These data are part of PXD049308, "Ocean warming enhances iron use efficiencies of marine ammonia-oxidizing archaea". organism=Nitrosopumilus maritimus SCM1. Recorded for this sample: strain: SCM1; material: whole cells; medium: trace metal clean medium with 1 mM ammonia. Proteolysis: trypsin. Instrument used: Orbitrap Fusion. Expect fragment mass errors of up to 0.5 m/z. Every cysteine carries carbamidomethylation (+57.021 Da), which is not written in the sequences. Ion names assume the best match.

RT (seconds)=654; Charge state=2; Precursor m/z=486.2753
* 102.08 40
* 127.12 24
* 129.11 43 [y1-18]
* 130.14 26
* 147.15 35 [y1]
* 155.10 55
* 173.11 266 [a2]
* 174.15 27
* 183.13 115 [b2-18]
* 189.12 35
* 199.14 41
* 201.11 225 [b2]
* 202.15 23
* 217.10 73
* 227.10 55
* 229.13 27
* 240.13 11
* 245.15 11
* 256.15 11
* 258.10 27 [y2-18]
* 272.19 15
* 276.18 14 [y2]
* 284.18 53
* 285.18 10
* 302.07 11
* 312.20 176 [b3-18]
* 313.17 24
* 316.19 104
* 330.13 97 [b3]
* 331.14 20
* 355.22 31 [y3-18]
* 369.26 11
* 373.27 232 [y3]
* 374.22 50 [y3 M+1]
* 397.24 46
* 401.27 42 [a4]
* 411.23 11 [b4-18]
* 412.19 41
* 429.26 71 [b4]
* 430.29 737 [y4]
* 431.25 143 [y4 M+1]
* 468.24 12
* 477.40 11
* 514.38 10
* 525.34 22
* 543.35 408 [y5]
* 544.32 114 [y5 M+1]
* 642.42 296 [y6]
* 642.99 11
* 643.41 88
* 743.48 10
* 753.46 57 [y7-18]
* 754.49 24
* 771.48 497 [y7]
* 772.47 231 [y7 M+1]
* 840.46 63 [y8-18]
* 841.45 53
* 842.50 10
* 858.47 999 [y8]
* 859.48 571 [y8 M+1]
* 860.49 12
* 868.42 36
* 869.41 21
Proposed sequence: ISEVIGPEK (99%)
Modifications: none; Chemical formula: C43H74N10O15; Precursor mass error: +2.6 ppm; Intensity explained: 83%; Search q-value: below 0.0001; Protein match: Glutamate dehydrogenase (Nmar_1312, A9A2G9); Location: 139-147; Protein's organism: Nitrosopumilus maritimus